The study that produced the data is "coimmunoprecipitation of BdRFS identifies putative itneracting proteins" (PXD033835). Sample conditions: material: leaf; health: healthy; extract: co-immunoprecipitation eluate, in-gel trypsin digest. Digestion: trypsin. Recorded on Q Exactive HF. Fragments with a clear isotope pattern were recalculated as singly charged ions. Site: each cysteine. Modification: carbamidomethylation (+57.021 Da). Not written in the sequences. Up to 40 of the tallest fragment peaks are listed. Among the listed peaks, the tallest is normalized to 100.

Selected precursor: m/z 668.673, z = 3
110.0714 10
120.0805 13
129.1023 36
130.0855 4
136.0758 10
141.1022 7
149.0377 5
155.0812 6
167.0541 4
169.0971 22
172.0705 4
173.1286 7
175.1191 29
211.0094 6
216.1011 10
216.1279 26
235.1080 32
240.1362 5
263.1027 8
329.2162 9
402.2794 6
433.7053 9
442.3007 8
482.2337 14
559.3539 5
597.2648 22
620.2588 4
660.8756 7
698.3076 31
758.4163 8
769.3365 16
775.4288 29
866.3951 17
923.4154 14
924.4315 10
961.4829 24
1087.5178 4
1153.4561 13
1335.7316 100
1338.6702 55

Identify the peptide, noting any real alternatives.
  VTKLPALQDDGPATDSYGR, near certain, 99%

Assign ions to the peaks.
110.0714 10 ?
120.0805 13 ?
129.1023 36 ?
130.0855 4 ?
136.0758 10 immonium Y
141.1022 7 ?
149.0377 5 ?
155.0812 6 ?
167.0541 4 ?
169.0971 22 ?
172.0705 4 ?
173.1286 7 a2
175.1191 29 y1
211.0094 6 ?
216.1011 10 ?
216.1279 26 ?
235.1080 32 ?
240.1362 5 ?
263.1027 8 ?
329.2162 9 b3
402.2794 6 ?
433.7053 9 y8^2
442.3007 8 b4
482.2337 14 y4
559.3539 5 ?
597.2648 22 y5
620.2588 4 ?
660.8756 7 ?
698.3076 31 y6
758.4163 8 ?
769.3365 16 y7
775.4288 29 ?
866.3951 17 y8
923.4154 14 y9
924.4315 10 ?
961.4829 24 ?
1087.5178 4 ?
1153.4561 13 y11
1335.7316 100 ?
1338.6702 55 ?

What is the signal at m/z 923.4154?
Ion: y9. m/z: 923.4154. Corresponds to the last 9 residues (GPATDSYGR), charge 1+.

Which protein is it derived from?
RNA helicase (LOC100823441, I1GLD2), residues 615 to 633.